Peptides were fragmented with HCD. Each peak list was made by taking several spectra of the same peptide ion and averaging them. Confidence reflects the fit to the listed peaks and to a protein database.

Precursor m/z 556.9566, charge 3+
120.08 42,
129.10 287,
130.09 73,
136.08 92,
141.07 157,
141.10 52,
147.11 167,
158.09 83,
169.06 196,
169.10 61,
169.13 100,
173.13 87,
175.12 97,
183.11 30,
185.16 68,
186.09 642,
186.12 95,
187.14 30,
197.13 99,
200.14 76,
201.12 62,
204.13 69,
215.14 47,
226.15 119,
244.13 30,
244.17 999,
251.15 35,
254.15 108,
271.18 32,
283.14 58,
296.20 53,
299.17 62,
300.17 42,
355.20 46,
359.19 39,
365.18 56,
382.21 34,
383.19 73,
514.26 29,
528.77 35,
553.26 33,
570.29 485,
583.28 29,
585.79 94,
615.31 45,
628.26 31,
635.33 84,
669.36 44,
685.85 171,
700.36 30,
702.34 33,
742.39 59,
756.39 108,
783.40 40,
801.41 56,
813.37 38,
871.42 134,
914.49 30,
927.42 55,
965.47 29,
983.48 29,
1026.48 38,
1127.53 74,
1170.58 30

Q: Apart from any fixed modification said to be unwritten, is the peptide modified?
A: Yes, namely carboxymethylation on K7.

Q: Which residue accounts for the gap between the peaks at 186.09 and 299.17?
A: The gap comes to 113.08. The residue that fits is leucine or isoleucine (L/I), residue mass 113.08.

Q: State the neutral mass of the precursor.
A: 1667.848 Da; that is (m/z − 1.00728) times 3.

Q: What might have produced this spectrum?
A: ANITVNK(+58.01)NSVPNDPK
Chance of being right: 0.99
Lower-ranked matches: none

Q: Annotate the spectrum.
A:
ion	m/z
y1-H2O	129.10
y1-NH3	130.09
y1	147.11
a2	158.09
b2-NH3	169.06
int(VP-CO)	169.13
int(TV-CO)	173.13
int(TV-H2O)	183.11
b2	186.09
int(IT-CO)	187.14
int(VP)	197.13
int(TV)	201.12
int(IT)	215.14
y2-H2O	226.15
y2	244.17
a3	271.18
b3	299.17
y3	359.19
b4-H2O	382.21
b4-NH3	383.19
int(VNK(+58.01)N)	514.26
y9++	528.77
y5-NH3	553.26
y5	570.29
y10++	585.79
y11++	635.33
y6	669.36
y12++	685.85
y13++	742.39
y7	756.39
b9-NH3	983.48
y10	1170.58

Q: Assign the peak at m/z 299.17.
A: That peak, m/z 299.17, is b3: the first 3 residues (ANI), charge 1+.